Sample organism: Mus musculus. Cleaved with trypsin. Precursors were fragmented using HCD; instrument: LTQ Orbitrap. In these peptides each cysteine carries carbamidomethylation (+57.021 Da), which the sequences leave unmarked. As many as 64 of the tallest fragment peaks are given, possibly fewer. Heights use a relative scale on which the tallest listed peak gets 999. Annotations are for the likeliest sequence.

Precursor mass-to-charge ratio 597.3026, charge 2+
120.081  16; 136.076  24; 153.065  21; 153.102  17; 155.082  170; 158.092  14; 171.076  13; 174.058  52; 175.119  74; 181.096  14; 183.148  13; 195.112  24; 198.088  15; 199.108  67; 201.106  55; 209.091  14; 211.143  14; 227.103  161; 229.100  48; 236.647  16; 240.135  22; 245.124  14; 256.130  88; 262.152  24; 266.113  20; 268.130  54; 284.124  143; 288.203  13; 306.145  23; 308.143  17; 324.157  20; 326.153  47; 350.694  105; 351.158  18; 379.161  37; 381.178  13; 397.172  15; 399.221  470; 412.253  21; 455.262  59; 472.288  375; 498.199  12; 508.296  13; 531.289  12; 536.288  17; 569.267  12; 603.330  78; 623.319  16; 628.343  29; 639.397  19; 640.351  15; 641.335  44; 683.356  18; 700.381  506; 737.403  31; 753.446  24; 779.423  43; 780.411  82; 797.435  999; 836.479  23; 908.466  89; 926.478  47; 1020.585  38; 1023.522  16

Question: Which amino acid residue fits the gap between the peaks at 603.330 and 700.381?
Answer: The peaks are 97.051 apart, matching proline (P) with residue mass 97.053.

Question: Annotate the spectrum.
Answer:
175.119  y(1)+
262.152  y(2)+
472.288  y(4)+
603.330  y(5)+
700.381  y(6)+
350.694  y(6)++
797.435  y(7)+
399.221  y(7)++
926.478  y(8)+
1023.522  y(9)+
171.076  b(2)+
268.130  b(3)+
397.172  b(4)+
158.092  y(1)-NH3+
245.124  y(2)-NH3+
455.262  y(4)-NH3+
683.356  y(6)-NH3+
779.423  y(7)-H2O+
780.411  y(7)-NH3+
908.466  y(8)-H2O+
153.065  b(2)-H2O+
379.161  b(4)-H2O+
240.135  a(3)+
155.082  GP internal
183.148  PL-CO internal
195.112  PP internal
199.108  PE-CO internal
201.106  PM-CO internal
209.091  PE-H2O internal
211.143  PL internal
227.103  PE internal
229.100  PM internal
266.113  GPE-H2O internal
284.124  GPE internal
306.145  PEP-H2O internal
324.157  PEP internal
326.153  PPM internal
381.178  GPEP internal
536.288  PPMPL internal
623.319  PPMPLS internal

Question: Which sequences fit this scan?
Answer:
1. (+42.01)-AGPEPPMPLSR, 99%

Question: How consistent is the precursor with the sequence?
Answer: m/z (calc) = 597.3028; error = -0.3 ppm.

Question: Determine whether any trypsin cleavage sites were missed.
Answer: None present.